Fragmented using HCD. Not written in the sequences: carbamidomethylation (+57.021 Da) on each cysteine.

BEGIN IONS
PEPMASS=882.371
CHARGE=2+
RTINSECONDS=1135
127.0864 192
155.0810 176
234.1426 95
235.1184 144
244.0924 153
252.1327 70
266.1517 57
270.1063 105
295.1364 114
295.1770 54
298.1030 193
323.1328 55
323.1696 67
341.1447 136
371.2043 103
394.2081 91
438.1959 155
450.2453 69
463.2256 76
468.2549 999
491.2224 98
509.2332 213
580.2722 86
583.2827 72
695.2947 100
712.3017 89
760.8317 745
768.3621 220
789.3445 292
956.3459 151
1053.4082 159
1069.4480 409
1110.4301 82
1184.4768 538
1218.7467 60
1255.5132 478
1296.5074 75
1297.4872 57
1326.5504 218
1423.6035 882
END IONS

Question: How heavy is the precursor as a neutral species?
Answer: (m/z − 1.00728) × 2 = 1762.727 Da.

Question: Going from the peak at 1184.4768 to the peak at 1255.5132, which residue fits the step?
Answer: The difference is 71.0364, which corresponds to alanine (A), residue mass 71.0371.

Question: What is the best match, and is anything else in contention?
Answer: ADGPPAADGEDGQDPHSK [90%]

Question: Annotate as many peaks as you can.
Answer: 234.1426 -> y(2)+ +SK, 371.2043 -> y(3)+ +H, 468.2549 -> y(4)+ +P, 583.2827 -> y(5)+ +D, 768.3621 -> y(7)+ +GQ, 1069.4480 -> y(10)+ +GED, 1184.4768 -> y(11)+ +D, 1255.5132 -> y(12)+ +A, 1326.5504 -> y(13)+ +A, 1423.6035 -> y(14)+ +P, 712.3017 -> y(14)++, 760.8317 -> y(15)++ +P, 789.3445 -> y(16)++ +G, 244.0924 -> b(3)+ +ADG, 341.1447 -> b(4)+ +P, 438.1959 -> b(5)+ +P, 509.2332 -> b(6)+ +A, 580.2722 -> b(7)+ +A, 695.2947 -> b(8)+ +D, 1053.4082 -> b(12)+, 1296.5074 -> b(14)+ +QD, 450.2453 -> y(4)-H2O+, 323.1328 -> b(4)-H2O+, 491.2224 -> b(6)-H2O+, 127.0864 -> int GP-CO, 155.0810 -> int GP, 235.1184 -> int PH, 252.1327 -> int GPP, 270.1063 -> int DGP, 323.1696 -> int GPPA

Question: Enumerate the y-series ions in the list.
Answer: y2, y3, y4, y5, y7, y10, y11, y12, y13, y14, y15 and y16.